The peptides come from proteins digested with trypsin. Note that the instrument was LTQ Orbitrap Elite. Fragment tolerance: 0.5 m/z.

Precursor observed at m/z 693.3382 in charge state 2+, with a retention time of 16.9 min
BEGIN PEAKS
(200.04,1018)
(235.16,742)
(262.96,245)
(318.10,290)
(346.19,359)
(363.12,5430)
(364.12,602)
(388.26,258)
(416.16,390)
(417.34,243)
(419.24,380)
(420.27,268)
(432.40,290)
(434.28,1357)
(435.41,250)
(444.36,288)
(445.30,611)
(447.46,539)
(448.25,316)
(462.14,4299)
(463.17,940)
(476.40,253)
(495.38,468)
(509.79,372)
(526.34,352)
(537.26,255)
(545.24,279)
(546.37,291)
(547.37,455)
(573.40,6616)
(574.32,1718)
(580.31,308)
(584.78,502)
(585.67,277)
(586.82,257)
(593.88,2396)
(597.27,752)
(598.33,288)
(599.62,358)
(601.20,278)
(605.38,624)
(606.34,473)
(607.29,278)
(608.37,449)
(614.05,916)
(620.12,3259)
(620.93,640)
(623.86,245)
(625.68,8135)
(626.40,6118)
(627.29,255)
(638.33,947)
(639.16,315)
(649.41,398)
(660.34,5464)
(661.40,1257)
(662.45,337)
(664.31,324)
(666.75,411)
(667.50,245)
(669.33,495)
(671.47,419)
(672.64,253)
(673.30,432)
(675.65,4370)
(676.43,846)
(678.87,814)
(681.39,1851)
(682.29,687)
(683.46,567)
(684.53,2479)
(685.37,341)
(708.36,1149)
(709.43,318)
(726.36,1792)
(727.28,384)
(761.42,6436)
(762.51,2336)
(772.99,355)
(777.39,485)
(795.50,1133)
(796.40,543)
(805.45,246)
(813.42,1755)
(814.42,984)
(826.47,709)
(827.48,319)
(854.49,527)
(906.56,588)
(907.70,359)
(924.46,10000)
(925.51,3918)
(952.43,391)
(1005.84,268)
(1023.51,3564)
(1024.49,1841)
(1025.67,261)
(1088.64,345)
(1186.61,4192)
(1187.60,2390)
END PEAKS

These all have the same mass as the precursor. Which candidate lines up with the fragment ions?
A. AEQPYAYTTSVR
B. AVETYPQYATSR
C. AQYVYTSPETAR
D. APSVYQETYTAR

Option C. Matches (b and y ions) = 6 for A, 7 for B, 14 for C and 2 for D.

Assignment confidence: confident, 99%
Fragment annotation:
- y8, 924.46
- y5, 573.40
- y7, 761.42
- y6, 660.34
- b3, 363.12
- b4, 462.14
- y10, 1186.61
- y8 isotope, 925.51
- y9, 1023.51
- precursor-H2O^2+, 684.53
- y10^2+, 593.88
- y10 isotope, 1187.60
- y7 isotope, 762.51
- y9 isotope, 1024.49
- b6, 726.36
- b7, 813.42
- y5 isotope, 574.32
- a4, 434.28
- y6 isotope, 661.40
- b6-H2O, 708.36
- b7-H2O, 795.50
- b2, 200.04
- b7 isotope, 814.42
- b4 isotope, 463.17
- a5, 597.27
- b4-NH3, 445.30
- b3 isotope, 364.12
- b5-NH3, 608.37
- b6 isotope, 727.28
- b3-NH3, 346.19
- y4, 476.40